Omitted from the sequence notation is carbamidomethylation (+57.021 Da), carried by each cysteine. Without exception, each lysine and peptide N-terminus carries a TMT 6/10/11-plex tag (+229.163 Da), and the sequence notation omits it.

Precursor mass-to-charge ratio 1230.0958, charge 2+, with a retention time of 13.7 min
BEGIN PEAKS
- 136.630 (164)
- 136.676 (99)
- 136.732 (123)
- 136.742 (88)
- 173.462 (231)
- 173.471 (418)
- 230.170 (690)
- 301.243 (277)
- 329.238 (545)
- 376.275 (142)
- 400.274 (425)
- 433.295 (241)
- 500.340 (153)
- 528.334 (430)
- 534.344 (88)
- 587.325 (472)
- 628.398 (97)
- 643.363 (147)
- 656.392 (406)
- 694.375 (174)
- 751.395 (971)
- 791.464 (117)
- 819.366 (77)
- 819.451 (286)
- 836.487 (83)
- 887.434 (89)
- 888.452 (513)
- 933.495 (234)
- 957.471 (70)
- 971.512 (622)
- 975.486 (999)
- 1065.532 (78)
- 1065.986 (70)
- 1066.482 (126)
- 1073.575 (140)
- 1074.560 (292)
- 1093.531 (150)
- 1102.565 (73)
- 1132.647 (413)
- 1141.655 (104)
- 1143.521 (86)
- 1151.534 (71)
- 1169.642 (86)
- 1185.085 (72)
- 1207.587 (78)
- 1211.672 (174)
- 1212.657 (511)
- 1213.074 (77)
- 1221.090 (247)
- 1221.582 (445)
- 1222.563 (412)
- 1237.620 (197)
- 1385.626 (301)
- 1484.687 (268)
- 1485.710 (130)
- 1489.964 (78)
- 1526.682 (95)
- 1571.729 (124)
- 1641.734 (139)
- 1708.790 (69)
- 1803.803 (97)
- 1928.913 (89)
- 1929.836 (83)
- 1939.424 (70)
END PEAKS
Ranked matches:
- VAQQYNCEYVSHGCTGK: very high, 99%
Calculated mass: 2458.1775 Da
Backbone bonds with an ion: 16 of 16
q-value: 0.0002
Taxon: Chaetomium thermophilum
Precursor neutral mass: 2458.177 Da
Residues the ladder does not order: none
What each peak is: [(376.275, "y1"), (433.295, "y2"), (534.344, "y3"), (694.375, "y4"), (751.395, "y5"), (888.452, "y6"), (975.486, "y7"), (1074.560, "y8"), (1237.620, "y9"), (1526.682, "y11"), (1803.803, "y13"), (1065.986, "y16²⁺"), (329.238, "b1"), (400.274, "b2"), (528.334, "b3"), (656.392, "b4"), (819.451, "b5"), (933.495, "b6"), (1093.531, "b7"), (1222.563, "b8"), (1385.626, "b9"), (1484.687, "b10"), (1571.729, "b11"), (1708.790, "b12"), (957.471, "y7-H2O"), (301.243, "a1"), (500.340, "a3"), (628.398, "a4"), (791.464, "a5"), (1065.532, "a7"), (1221.090, "precursor-H2O²⁺"), (1221.582, "precursor-NH3²⁺"), (230.170, "cleaved tag"), (1066.482, "y16²⁺ 13C")]

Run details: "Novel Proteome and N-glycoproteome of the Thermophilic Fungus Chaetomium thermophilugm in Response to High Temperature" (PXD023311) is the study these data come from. The specimen is from Thermochaetoides thermophila. Sample details: strain: CGMCC 3.17990; material: mycelium; medium: CCM medium; time: 3 days growth; temperature: 30, 50 and 55 °C mixed in one TMT set; fraction: 3. Digestion protease: trypsin. Note that the data were acquired on Q Exactive Plus with HCD fragmentation.